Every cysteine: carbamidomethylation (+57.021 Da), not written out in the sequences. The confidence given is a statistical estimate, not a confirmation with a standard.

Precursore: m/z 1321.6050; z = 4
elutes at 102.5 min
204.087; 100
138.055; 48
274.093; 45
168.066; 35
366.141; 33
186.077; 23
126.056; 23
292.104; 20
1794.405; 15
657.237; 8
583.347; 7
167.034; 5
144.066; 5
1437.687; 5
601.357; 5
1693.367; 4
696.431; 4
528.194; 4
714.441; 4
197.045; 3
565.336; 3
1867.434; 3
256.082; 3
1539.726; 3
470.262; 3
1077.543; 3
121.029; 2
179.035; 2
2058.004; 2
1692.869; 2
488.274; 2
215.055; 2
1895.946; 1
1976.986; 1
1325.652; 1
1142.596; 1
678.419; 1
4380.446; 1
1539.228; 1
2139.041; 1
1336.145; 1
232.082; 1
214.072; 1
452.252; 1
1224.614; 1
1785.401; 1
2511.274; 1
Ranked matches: no confident match

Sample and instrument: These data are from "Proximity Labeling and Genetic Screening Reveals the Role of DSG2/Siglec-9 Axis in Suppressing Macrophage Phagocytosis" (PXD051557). This sample is of Homo sapiens origin. Sample details: strain: A375 melanoma cell line; material: cells; extract: streptavidin enrichment of biotinylated proteins. Digest: trypsin. MS2 spectra: HCD, acquired on Q Exactive.